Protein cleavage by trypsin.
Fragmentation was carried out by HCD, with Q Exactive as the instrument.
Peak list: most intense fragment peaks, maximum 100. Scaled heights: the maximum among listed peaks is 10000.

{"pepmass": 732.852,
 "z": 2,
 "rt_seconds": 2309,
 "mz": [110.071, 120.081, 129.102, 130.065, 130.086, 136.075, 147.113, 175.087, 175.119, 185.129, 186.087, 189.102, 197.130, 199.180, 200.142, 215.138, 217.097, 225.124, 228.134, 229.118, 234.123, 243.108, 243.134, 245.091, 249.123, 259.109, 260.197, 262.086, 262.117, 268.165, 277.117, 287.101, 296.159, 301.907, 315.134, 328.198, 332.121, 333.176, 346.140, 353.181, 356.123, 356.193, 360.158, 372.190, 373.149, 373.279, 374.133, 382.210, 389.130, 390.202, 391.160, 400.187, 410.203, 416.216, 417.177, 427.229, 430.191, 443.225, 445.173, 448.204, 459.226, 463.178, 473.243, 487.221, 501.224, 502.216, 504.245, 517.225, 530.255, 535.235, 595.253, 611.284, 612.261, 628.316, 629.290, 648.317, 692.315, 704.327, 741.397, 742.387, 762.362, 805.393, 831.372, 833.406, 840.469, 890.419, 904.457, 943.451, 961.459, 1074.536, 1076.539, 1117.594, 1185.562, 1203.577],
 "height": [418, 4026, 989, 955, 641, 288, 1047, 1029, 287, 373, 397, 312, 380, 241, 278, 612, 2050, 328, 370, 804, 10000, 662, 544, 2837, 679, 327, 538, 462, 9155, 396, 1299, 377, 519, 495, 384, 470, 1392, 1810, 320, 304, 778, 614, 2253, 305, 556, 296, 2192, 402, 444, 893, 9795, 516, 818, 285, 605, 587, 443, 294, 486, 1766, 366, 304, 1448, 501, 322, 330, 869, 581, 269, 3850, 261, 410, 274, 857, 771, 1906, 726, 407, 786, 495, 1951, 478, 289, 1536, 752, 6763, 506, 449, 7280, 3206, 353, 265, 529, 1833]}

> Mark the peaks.
Imm-F	120.081
y1-18	129.102
y1-17	130.086
y1	147.113
internal LA	185.129
internal AN	186.087
internal EL-28	215.138
internal EL-18	225.124
internal NL	228.134
a2	234.123
internal GAN	243.108
internal EL	243.134
b2-17	245.091
internal FE-28	249.123
internal FE-18	259.109
b2	262.117
internal FE	277.117
y3	333.176
internal GANL	356.193
internal FEL-18	372.190
b3-18	373.149
b3-17	374.133
internal SDAD	389.130
internal FEL	390.202
b3	391.160
y4-18	430.191
y4	448.204
b4-17	487.221
b4	504.245
y5-18	517.225
y5	535.235
y6	648.317
y7	762.362
y8	833.406
y9	890.419
y10-18	943.451
y10	961.459
y11	1074.536
b12-18	1185.562

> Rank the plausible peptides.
{"NFELAGANLSDADK": 0.99}

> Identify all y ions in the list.
y1, y3, y4, y5, y6, y7, y8, y9, y10 and y11.

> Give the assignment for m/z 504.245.
Ion b4 is the peak at m/z 504.245: the first 4 residues (NFEL), charge 1+.